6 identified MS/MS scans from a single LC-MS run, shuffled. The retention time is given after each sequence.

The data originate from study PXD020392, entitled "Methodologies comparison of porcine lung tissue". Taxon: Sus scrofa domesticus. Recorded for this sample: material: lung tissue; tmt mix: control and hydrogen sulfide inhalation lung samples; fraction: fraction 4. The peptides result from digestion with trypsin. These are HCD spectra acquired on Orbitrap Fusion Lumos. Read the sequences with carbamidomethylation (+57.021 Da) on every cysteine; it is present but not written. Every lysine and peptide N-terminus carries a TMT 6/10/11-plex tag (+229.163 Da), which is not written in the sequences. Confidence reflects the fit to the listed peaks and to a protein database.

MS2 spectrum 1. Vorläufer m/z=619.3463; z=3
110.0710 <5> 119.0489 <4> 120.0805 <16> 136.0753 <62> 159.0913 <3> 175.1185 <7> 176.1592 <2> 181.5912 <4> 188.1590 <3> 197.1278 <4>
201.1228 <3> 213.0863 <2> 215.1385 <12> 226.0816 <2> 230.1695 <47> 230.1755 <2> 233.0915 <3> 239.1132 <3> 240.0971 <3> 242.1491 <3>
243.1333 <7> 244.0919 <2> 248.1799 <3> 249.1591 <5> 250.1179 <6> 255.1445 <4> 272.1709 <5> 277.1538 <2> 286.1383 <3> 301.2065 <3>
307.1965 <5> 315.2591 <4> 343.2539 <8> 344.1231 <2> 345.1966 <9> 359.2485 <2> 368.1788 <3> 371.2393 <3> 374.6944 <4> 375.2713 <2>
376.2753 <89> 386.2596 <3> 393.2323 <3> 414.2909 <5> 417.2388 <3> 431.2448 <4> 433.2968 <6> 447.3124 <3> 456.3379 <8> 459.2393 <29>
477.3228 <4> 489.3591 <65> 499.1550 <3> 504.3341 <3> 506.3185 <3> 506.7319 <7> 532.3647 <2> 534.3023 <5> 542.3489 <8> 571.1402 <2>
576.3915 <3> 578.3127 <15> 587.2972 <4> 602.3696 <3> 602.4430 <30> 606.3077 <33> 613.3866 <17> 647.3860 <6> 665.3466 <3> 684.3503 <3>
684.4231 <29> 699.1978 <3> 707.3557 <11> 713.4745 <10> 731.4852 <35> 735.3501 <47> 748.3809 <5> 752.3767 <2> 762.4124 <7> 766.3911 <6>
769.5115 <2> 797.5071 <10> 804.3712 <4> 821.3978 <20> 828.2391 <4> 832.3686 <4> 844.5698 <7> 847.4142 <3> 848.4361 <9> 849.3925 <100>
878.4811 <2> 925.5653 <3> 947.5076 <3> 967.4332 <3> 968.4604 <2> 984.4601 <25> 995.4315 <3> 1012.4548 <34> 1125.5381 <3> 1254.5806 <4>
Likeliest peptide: DNFENYIEIIK, 99%
Peaks accounted for: 120.0805 [immonium F], 136.0753 [immonium Y], 215.1385 [int(IE-CO)], 226.0816 [int(EN-H2O)], 230.1695 [intact tag], 243.1333 [int(IE)], 244.0919 [int(EN)], 249.1591 [int(YI-CO)], 277.1538 [int(YI)], 345.1966 [b1+], 359.2485 [y1-NH3+], 376.2753 [y1+], 431.2448 [a2+], 459.2393 [b2+], 489.3591 [y2+], 578.3127 [a3+], 602.4430 [y3+], 606.3077 [b3+], 707.3557 [a4+], 713.4745 [y4-H2O+], 731.4852 [y4+], 735.3501 [b4+], 821.3978 [a5+], 832.3686 [b5-NH3+], 844.5698 [y5+], 849.3925 [b5+], 984.4601 [a6+], 995.4315 [b6-NH3+], 1012.4548 [b6+], 1125.5381 [b7+], 1254.5806 [b8+]
RT (min): 152.7

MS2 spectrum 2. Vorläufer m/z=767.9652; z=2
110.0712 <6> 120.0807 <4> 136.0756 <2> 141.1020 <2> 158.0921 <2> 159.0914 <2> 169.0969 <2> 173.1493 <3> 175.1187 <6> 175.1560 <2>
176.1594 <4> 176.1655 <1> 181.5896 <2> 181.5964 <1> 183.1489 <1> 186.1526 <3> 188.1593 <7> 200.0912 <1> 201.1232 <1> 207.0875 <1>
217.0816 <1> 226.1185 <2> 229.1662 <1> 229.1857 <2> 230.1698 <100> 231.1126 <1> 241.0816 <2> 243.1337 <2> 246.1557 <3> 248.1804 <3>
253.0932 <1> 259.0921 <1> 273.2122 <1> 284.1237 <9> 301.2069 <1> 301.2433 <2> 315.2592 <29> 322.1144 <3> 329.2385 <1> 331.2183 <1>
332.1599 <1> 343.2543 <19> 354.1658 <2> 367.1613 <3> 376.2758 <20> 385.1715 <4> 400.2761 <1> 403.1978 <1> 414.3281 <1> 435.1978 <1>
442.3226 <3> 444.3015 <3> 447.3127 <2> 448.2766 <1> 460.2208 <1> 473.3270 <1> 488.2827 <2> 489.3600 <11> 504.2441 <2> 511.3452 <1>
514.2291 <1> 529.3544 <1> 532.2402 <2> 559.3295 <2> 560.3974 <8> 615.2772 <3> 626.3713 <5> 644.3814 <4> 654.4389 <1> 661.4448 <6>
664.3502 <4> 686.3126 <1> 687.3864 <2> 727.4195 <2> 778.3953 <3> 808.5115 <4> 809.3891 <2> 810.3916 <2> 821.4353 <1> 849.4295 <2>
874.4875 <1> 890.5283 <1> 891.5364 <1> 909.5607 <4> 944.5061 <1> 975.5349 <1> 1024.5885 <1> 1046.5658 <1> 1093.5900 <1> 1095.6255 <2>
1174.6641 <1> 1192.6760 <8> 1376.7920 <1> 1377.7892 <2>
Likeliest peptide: IPADTFTALK, 99%
Peaks accounted for: 120.0807 [immonium F], 230.1698 [intact tag], 284.1237 [int(PAD)], 315.2592 [a1+], 343.2543 [b1+], 376.2758 [y1+], 385.1715 [int(PADT)], 489.3600 [y2+], 511.3452 [b3+], 532.2402 [int(PADTF)], 560.3974 [y3+], 626.3713 [b4+], 661.4448 [y4+], 727.4195 [b5+], 808.5115 [y5+], 874.4875 [b6+], 909.5607 [y6+], 975.5349 [b7+], 1024.5885 [y7+], 1046.5658 [b8+], 1095.6255 [y8+], 1174.6641 [y9-H2O+], 1192.6760 [y9+]
RT (min): 131.9

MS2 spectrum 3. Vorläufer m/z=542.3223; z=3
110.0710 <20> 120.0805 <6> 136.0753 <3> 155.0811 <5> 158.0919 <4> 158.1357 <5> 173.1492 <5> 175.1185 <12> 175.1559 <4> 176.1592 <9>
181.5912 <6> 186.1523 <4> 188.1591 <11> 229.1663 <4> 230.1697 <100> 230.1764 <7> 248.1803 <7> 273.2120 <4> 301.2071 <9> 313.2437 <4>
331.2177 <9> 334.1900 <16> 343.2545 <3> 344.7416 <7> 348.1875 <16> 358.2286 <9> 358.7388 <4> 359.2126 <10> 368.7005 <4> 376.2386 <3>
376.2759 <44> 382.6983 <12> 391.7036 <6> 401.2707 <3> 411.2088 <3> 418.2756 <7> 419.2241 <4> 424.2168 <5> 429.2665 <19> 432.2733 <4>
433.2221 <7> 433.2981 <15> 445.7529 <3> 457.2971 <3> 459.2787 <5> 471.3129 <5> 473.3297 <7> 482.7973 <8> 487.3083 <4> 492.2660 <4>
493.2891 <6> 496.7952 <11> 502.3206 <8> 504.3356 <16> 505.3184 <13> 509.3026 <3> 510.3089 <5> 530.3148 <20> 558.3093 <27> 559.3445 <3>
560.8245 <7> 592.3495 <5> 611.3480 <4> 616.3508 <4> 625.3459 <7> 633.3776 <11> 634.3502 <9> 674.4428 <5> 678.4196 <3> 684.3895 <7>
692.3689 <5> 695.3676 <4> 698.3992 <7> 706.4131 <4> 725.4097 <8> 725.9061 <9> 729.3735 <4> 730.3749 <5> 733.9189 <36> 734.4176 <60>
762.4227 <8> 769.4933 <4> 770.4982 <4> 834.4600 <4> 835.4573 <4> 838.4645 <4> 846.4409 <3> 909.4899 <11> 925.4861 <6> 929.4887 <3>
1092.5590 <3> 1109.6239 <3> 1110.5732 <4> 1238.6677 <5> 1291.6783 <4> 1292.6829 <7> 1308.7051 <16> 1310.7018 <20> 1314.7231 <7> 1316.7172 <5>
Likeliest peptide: EKFEQEK, 99%
Peaks accounted for: 120.0805 [immonium F], 230.1697 [intact tag], 331.2177 [a1+], 358.7388 [b2++], 359.2126 [b1+], 376.2759 [y1+], 432.2733 [b3++], 487.3083 [y2-H2O+], 496.7952 [b4++], 505.3184 [y2+], 560.8245 [b5++], 616.3508 [y3-NH3+], 625.3459 [b6++], 633.3776 [y3+], 762.4227 [y4+], 909.4899 [y5+]
RT (min): 65.3

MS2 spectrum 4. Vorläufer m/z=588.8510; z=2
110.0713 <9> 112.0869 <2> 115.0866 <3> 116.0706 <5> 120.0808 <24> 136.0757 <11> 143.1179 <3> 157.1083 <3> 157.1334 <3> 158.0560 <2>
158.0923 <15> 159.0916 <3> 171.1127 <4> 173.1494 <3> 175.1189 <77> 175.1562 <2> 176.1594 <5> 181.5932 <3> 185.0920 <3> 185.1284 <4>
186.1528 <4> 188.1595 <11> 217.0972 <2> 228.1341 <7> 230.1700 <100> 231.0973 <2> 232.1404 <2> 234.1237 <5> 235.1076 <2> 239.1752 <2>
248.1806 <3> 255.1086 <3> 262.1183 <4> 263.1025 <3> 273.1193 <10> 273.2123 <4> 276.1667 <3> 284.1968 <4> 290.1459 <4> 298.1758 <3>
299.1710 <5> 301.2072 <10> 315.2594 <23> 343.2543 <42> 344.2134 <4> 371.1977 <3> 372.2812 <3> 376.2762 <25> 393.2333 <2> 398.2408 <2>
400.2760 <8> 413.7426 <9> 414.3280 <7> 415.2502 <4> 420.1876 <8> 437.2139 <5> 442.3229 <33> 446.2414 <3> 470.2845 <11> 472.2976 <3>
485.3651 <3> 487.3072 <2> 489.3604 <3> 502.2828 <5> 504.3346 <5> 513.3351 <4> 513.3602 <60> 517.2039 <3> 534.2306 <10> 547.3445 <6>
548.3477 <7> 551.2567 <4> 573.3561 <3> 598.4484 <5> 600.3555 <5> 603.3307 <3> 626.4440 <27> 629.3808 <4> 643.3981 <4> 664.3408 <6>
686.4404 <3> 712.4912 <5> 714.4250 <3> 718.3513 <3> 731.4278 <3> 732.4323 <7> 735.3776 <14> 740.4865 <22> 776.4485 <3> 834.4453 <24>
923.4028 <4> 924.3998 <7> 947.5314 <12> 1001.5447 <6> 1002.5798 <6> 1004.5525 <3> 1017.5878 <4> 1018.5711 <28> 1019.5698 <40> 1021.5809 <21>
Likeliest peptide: LVALNFDR, 99%
Peaks accounted for: 112.0869 [immonium R-NH3], 120.0808 [immonium F], 143.1179 [int(VA-CO)], 157.1083 [y1-H2O+], 157.1334 [int(AL-CO)], 158.0923 [y1-NH3+], 171.1127 [int(VA)], 175.1189 [y1+], 185.1284 [int(AL)], 228.1341 [int(LN)], 230.1700 [intact tag], 234.1237 [int(NF-CO)], 235.1076 [int(FD-CO)], 262.1183 [int(NF)], 263.1025 [int(FD)], 273.1193 [y2-NH3+], 284.1968 [int(VAL)], 290.1459 [y2+], 299.1710 [int(ALN)], 315.2594 [a1+], 343.2543 [b1+], 398.2408 [int(VALN)], 414.3280 [a2+], 420.1876 [y3-NH3+], 437.2139 [y3+], 442.3229 [b2+], 446.2414 [int(ALNF)], 485.3651 [a3+], 513.3602 [b3+], 534.2306 [y4-NH3+], 551.2567 [y4+], 598.4484 [a4+], 626.4440 [b4+], 664.3408 [y5+], 712.4912 [a5+], 718.3513 [y6-NH3+], 735.3776 [y6+], 740.4865 [b5+], 834.4453 [y7+], 1002.5798 [b7+]
RT (min): 124.3

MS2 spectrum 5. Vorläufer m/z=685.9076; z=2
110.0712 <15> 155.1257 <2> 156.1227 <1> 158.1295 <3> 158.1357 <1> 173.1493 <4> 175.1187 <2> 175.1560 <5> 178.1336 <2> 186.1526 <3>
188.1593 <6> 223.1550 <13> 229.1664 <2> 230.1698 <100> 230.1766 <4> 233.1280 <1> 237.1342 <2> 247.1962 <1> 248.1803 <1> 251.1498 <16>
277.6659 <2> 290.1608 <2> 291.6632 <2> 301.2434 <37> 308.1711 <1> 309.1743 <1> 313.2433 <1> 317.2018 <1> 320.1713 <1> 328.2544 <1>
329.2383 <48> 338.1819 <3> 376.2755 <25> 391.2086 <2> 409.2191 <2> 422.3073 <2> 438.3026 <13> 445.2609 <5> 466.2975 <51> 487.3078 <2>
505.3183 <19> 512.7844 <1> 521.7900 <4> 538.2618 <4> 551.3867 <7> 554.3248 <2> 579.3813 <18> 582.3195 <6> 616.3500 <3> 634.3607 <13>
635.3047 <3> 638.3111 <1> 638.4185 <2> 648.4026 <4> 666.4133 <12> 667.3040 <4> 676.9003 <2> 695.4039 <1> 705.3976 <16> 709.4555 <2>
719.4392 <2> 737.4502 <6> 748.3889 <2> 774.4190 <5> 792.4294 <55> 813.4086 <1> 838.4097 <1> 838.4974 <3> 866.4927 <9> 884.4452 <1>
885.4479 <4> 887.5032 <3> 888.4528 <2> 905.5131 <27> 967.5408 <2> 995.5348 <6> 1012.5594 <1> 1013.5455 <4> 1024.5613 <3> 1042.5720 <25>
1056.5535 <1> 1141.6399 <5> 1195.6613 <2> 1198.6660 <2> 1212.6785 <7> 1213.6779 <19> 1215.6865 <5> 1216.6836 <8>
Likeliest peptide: VHLSAEEK, 99%
Peaks accounted for: 110.0712 [immonium H], 223.1550 [int(HL-CO)], 230.1698 [intact tag], 251.1498 [int(HL)], 301.2434 [a1+], 320.1713 [int(HLS-H2O)], 329.2383 [b1+], 338.1819 [int(HLS)], 376.2755 [y1+], 409.2191 [int(HLSA)], 438.3026 [a2+], 466.2975 [b2+], 487.3078 [y2-H2O+], 505.3183 [y2+], 512.7844 [y7-H2O++], 521.7900 [y7++], 551.3867 [a3+], 579.3813 [b3+], 616.3500 [y3-H2O+], 634.3607 [y3+], 638.4185 [a4+], 648.4026 [b4-H2O+], 666.4133 [b4+], 676.9003 [precursor-H2O++], 705.3976 [y4+], 709.4555 [a5+], 719.4392 [b5-H2O+], 737.4502 [b5+], 774.4190 [y5-H2O+], 792.4294 [y5+], 838.4974 [a6+], 866.4927 [b6+], 887.5032 [y6-H2O+], 905.5131 [y6+], 967.5408 [a7+], 995.5348 [b7+], 1024.5613 [y7-H2O+], 1042.5720 [y7+]
RT (min): 62.1

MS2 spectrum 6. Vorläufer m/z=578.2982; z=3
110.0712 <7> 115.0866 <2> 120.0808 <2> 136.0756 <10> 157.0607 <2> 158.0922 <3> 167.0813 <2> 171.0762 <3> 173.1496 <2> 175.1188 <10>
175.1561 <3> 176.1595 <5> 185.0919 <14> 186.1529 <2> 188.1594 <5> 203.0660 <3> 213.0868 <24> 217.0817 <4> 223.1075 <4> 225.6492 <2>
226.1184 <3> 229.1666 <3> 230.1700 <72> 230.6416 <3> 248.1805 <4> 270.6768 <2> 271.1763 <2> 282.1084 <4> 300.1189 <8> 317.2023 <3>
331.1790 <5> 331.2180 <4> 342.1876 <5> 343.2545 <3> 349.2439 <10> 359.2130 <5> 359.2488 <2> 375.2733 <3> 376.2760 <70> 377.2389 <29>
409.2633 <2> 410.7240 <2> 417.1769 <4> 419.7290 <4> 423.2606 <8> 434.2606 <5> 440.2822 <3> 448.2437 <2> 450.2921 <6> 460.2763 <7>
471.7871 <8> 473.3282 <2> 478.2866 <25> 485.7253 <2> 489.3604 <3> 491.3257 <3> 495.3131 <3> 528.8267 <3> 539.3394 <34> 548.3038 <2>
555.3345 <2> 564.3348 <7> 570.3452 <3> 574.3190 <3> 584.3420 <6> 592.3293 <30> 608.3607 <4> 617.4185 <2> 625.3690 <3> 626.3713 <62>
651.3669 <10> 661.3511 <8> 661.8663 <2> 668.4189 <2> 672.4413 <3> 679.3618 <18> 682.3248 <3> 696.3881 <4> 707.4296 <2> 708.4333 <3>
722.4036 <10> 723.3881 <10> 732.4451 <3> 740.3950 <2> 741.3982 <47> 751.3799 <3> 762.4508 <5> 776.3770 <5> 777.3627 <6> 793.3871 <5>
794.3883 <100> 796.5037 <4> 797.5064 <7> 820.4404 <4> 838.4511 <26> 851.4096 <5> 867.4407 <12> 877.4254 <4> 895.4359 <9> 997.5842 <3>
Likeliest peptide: FTNSDTPDSYK, 99%
Peaks accounted for: 120.0808 [immonium F], 136.0756 [immonium Y], 185.0919 [int(PD-CO)], 203.0660 [int(SD)], 213.0868 [int(PD)], 217.0817 [int(DT)], 230.1700 [intact tag], 282.1084 [int(PDS-H2O)], 300.1189 [int(PDS)], 349.2439 [a1+], 359.2488 [y1-NH3+], 376.2760 [y1+], 377.2389 [b1+], 410.7240 [y5-H2O++], 419.7290 [y5++], 450.2921 [a2+], 460.2763 [b2-H2O+], 478.2866 [b2+], 539.3394 [y2+], 564.3348 [a3+], 574.3190 [b3-H2O+], 592.3293 [b3+], 608.3607 [y3-H2O+], 626.3713 [y3+], 651.3669 [a4+], 661.3511 [b4-H2O+], 679.3618 [b4+], 723.3881 [y4-H2O+], 741.3982 [y4+], 776.3770 [b5-H2O+], 777.3627 [b5-NH3+], 794.3883 [b5+], 820.4404 [y5-H2O+], 838.4511 [y5+], 867.4407 [a6+], 877.4254 [b6-H2O+], 895.4359 [b6+]
RT (min): 94.6